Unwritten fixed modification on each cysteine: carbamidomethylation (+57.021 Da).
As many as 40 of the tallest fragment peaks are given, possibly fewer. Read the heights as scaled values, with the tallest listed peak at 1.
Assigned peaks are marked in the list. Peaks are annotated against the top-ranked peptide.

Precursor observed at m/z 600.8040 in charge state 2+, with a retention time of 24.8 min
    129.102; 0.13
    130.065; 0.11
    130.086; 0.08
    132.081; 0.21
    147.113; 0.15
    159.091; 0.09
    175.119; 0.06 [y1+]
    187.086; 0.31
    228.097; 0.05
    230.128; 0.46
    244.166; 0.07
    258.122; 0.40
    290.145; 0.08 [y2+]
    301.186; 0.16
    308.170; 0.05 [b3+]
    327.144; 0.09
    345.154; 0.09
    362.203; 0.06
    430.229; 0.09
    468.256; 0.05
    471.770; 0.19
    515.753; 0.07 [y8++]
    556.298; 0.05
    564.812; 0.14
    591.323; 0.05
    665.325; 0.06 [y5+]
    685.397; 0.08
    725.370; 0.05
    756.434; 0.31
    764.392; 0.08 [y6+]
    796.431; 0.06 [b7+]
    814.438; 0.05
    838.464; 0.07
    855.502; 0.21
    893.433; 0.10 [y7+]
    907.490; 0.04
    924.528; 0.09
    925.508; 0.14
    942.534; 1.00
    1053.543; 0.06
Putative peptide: LGHEVLFDDR, 0.90
Chemical formula: C53H81N15O17
Bond coverage: 7 of 9
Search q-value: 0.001
Measured neutral mass: 1199.593 Da

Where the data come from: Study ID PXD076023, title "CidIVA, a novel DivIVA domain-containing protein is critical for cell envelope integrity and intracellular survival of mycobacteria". The study examines the function of DivIVA-domain proteins of Mycobacterium smegmatis, here the interaction partners of Msm5083 in lipid biogenesis. Anti-FLAG immunoprecipitates from a strain expressing 3XFLAG-tagged Msm5083 and from a control strain carrying the empty 3XFLAG vector, both grown 12 h, were compared in four biological replicates each. Sample conditions: organism: Mycobacterium smegmatis; material: cell lysate immunoprecipitate; treatment: anti-FLAG pull-down; time: 12 h growth. Digest: trypsin. Precursors were fragmented using HCD; instrument: orbitrap.